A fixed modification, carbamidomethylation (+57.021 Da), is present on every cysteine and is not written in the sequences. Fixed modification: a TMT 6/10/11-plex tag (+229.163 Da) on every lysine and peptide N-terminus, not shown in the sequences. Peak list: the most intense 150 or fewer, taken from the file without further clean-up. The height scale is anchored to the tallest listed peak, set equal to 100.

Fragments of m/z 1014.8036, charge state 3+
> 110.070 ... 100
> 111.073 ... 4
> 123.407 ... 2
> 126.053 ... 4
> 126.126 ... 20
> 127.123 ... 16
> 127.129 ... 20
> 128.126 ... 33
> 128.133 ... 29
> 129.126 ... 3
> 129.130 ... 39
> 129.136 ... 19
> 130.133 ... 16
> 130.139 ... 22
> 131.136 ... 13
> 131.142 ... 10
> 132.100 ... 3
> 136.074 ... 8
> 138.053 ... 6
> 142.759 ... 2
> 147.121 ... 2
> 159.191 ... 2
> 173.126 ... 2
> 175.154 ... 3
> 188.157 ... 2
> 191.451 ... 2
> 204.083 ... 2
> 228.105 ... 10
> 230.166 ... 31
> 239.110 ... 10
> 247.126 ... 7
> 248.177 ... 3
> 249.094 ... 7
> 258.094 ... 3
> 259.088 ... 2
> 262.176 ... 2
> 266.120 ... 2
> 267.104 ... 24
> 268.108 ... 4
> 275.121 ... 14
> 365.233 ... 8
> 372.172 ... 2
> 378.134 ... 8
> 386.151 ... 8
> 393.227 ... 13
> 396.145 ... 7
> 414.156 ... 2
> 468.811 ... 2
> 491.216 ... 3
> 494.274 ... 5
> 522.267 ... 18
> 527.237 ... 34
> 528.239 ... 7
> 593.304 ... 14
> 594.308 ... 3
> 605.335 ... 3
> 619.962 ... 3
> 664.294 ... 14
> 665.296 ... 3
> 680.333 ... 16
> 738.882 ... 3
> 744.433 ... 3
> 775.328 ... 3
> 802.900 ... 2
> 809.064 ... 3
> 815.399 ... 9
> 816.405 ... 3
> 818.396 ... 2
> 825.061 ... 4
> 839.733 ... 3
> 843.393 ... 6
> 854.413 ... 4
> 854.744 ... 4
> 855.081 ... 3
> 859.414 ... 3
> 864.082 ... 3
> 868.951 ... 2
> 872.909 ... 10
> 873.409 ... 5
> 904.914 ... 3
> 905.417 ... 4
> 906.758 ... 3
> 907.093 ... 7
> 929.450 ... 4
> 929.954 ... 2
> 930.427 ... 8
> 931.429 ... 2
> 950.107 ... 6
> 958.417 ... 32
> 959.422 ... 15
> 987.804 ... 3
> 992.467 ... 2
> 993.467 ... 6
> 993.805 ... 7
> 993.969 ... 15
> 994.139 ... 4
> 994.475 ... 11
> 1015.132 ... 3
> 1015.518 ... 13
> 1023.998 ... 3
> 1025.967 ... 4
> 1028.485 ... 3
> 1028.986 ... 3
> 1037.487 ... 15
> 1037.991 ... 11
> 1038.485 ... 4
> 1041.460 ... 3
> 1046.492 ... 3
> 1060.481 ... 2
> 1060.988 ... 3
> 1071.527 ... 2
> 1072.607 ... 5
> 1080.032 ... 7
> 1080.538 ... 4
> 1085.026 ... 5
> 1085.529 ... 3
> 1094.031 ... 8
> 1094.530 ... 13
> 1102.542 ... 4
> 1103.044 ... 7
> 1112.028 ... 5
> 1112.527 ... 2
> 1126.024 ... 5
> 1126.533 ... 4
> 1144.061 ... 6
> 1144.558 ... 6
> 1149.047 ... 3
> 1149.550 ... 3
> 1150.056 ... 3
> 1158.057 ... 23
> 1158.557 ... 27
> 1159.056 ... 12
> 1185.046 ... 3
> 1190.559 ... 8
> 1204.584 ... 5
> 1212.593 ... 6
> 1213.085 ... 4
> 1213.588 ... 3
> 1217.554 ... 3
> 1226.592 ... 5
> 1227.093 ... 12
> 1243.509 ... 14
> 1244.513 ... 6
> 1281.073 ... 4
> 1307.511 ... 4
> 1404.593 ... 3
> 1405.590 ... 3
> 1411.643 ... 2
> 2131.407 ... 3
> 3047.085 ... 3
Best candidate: YEASYDM[Oxidation]SDSGKLESLQHHEEL
Estimated probability: 99%
Other contenders: none found
Formula: C125[13C]8H202N30[15N]2O47S; Precursor error: -14.5 ppm; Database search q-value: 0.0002; Source protein: ATP-dependent 6-phosphofructokinase, platelet type (Pfkp, Q9WUA3); Protein positions: 763-784; Species: Mus musculus; Residues the ladder does not order: M7-D9, S10-K12, L13-E14, S15-L16, H19-E21
Peaks accounted for:
132.100,y1
527.237,y4
664.294,y5
992.467,y8
393.227,b1
522.267,b2
593.304,b3
680.333,b4
843.393,b5
958.417,b6
1307.511,b9
904.914,b12^2
1025.967,b14^2
1126.024,b16^2
372.172,y3-H2O
775.328,y6-NH3
1217.554,y10-NH3
1041.460,b7-CH4SO
1243.509,b9-CH4SO
1060.481,b15-H2O^2
365.233,a1
494.274,a2
815.399,a5
930.427,a6
993.467,prec-CH4SO^3
378.134,int HEE-H2O
396.145,int HEE
110.070,imm. H
136.074,imm. Y
230.166,tag ion
126.126,tag reporter
127.123,tag reporter
127.129,tag reporter
128.126,tag reporter
128.133,tag reporter
129.126,tag reporter
129.130,tag reporter
129.136,tag reporter
130.133,tag reporter
130.139,tag reporter
131.136,tag reporter
131.142,tag reporter
111.073,imm. H M+1
528.239,y4 M+1
594.308,b3 M+1
665.296,y5 M+1
816.405,a5 M+1
905.417,b12^2 M+1
931.429,a6 M+1
959.422,b6 M+1
993.805,prec-CH4SO^3 M+1
994.139,prec-CH4SO^3 M+2
994.475,prec-CH4SO^3 M+3
1060.988,b15-H2O^2 M+1
1126.533,b16^2 M+1
1244.513,b9-CH4SO M+1

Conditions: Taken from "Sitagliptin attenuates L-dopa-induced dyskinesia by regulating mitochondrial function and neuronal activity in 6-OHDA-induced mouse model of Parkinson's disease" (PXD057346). Sample organism: Mus musculus. The proteins had been digested by trypsin. Setup: Orbitrap Exploris 240, HCD.